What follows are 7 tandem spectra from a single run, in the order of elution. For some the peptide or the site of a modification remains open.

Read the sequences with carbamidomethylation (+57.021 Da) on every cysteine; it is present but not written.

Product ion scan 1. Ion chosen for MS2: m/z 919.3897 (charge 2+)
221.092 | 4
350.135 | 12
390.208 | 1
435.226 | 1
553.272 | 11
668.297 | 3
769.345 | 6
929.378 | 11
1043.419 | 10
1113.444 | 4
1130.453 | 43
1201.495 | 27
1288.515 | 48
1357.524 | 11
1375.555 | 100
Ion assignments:
390.208 → y3
553.272 → y4
668.297 → y5
769.345 → y6
929.378 → y7
1043.419 → y8
1130.453 → y9
1201.495 → y10
1288.515 → y11
1375.555 → y12
221.092 → b2
350.135 → b3
Likeliest peptide: YGEISSASNCTDYQSR (confident, 99%)
Stretches of unproven order: Y1-G2, Q14-R16

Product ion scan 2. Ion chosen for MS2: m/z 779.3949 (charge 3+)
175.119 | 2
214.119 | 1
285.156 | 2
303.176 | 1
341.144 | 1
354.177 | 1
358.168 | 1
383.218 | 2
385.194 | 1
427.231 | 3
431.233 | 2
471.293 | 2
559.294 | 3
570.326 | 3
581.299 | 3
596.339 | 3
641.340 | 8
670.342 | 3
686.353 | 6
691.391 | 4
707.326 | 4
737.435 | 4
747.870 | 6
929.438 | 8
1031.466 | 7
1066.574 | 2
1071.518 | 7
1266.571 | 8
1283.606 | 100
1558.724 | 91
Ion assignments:
175.119 → y1
303.176 → y2
431.233 → y3
559.294 → y4
1071.518 → y8
1283.606 → y10
570.326 → b7
1266.571 → y10-NH3
214.119 → int AAA
285.156 → int AAAA
341.144 → int QPD
Likeliest peptide: LATAAAAAAAAAQPDQQQQQQQR (probable, 90%)
Stretches of unproven order: L1-A7, A8-Q13, P14-D15

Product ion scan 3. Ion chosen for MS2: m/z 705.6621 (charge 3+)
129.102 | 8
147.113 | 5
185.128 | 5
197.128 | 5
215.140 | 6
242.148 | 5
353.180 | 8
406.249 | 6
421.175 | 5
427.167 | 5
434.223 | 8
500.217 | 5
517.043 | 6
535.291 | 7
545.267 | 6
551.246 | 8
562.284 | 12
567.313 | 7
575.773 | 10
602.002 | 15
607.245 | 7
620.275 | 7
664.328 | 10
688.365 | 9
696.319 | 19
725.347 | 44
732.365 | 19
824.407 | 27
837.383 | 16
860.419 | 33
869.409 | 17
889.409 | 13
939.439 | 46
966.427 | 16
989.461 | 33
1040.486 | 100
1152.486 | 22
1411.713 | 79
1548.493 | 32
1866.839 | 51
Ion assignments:
147.113 → y1
406.249 → y3
535.291 → y4
664.328 → y5
837.383 → y13++
185.128 → b2
129.102 → y1-H2O
Likeliest peptide: LAEQAERYDEM[+15.9949]VEEMKK (probable, 90%)
Stretches of unproven order: L1-A2, E3-Q4, A5-V12, M15-K16
Further peaks fit a co-eluting peptide: ELQTDVYQEASK, 2+, precursor 705.84. Ions: y4 434.223, y5 562.284, y6 725.347, y8 939.439, y9 1040.486

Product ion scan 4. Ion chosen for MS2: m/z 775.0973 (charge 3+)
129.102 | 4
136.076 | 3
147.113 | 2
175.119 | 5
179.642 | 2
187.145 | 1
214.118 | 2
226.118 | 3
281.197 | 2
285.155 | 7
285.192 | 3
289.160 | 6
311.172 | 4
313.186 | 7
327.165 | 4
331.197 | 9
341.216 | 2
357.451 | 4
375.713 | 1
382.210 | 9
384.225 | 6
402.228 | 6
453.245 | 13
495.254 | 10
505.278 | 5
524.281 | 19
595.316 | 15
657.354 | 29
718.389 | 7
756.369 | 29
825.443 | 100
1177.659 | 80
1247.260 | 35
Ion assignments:
147.113 → y1
331.197 → y3
657.354 → y7
825.443 → y9
1177.659 → y13
718.389 → y26+++
313.186 → b4
384.225 → b5
129.102 → y1-H2O
285.192 → a4
214.118 → int AAA
285.155 → int AAAA
311.172 → int AAAP
327.165 → int APSA
382.210 → int PAAAA
453.245 → int PAAAAA
495.254 → int PAPSAA
Likeliest peptide: AVAAAPAAAAAAPAAPALAPAPSAAPSK (probable, 90%)
Stretches of unproven order: A1-V2, P6-A15, P16-A19, P20-A21, P22-A25, P26-S27

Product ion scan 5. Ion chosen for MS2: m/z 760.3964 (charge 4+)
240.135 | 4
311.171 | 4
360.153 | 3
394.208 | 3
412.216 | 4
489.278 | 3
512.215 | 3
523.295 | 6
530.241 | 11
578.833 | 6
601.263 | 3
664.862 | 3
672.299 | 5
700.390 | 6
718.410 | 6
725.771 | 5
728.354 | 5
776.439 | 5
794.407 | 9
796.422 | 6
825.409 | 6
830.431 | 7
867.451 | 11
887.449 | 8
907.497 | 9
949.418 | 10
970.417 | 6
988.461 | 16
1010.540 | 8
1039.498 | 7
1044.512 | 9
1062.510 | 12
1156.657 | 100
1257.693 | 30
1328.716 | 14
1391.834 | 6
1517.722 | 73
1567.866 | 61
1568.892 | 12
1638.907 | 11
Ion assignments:
718.410 → y6
1156.657 → y10
578.833 → y10++
1257.693 → y11
700.390 → y13++
1567.866 → y15
523.295 → y15+++
1638.907 → y16
240.135 → int AAP
311.171 → int AAAP
360.153 → int PDF
412.216 → int PAAAT
Likeliest peptide: SLPDFVANGGASAAAAAPAAATPVEIKEEGKK (possible, 60%)

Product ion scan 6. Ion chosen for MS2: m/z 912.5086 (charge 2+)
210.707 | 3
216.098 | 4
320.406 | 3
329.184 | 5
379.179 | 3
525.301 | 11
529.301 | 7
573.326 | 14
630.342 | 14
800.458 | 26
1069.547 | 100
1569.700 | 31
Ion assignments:
573.326 → y5
630.342 → y6
800.458 → y8
1069.547 → y11
216.098 → b2
329.184 → b3
529.301 → b5
Likeliest peptide: SQIVTLIPGDGIGPEVTK (probable, 90%)
Stretches of unproven order: S1-Q2, V4-T5, P8-D10, G11-I12, P14-K18

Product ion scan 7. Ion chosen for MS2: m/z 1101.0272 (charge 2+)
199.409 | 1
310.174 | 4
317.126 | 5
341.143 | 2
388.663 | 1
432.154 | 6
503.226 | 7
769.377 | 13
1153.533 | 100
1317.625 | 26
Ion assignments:
310.174 → y2
769.377 → y7
1153.533 → y11
432.154 → b4
1317.625 → b12
317.126 → int VCG
Likeliest peptide: DVCGVLLQYPATDGSISDYK (probable, 90%)
Stretches of unproven order: D1-G4, V5-Y9, P10-T12, G14-D18, Y19-K20

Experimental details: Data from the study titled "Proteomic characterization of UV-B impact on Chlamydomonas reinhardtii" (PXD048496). The sample was prepared from Chlamydomonas reinhardtii. The sample was digested using trypsin. Instrument of acquisition: Q Exactive HF.